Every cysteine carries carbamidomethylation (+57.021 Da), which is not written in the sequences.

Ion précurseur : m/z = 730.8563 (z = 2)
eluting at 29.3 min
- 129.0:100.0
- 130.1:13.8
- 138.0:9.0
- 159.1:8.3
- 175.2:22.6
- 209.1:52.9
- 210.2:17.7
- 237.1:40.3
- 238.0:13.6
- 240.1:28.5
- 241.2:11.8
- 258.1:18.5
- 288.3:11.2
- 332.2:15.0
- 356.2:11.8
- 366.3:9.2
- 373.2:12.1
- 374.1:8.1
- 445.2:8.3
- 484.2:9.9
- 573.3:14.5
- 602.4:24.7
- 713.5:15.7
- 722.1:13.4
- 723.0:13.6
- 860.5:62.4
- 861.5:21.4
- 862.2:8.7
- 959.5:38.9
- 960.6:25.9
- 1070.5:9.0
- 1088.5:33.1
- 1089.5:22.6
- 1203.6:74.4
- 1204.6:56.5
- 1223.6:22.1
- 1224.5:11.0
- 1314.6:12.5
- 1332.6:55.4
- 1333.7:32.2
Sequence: KEDEVEEWQLR
Chance of being right: 99%
Elemental formula: C63H97N17O23 | Precursor error: +2.5 ppm | Intensity explained: 64% | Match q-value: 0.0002
Explained peaks:
| m/z | ion |
|---|---|
| 159.1 | imm W |
| 175.2 | y1 |
| 240.1 | b2-H2O |
| 258.1 | b2 |
| 288.3 | y2 |
| 356.2 | b3-NH3 |
| 366.3 | y5++ |
| 373.2 | b3 |
| 484.2 | b4-H2O |
| 573.3 | a5 |
| 602.4 | y4 or y9++ |
| 722.1 | precursor-H2O++ |
| 860.5 | y6 |
| 861.5 | y6 M+1 |
| 959.5 | y7 |
| 960.6 | y7 M+1 |
| 1070.5 | y8-H2O |
| 1088.5 | y8 |
| 1089.5 | y8 M+1 |
| 1203.6 | y9 |
| 1204.6 | y9 M+1 |
| 1314.6 | y10-H2O |
| 1332.6 | y10 |
| 1333.7 | y10 M+1 |

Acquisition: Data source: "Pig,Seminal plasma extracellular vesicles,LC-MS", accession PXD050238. The sample material stems from Sus scrofa domesticus. Extracellular vesicles isolated from seminal plasma by differential ultracentrifugation and 0.22 µm filtration; lysed in 8 M urea, reduced, alkylated, trypsin-digested by FASP; C18 nano-LC with 12-step separation on Orbitrap Fusion, data-dependent MS/MS. The sample: strain: Yorkshire; material: seminal plasma extracellular vesicles; extract: ultracentrifugation-isolated vesicles, urea lysis, FASP trypsin digest. enzyme=trypsin. Instrument: Orbitrap Fusion; fragmentation: HCD. Fragment masses are of low resolution, good to about 0.5 m/z.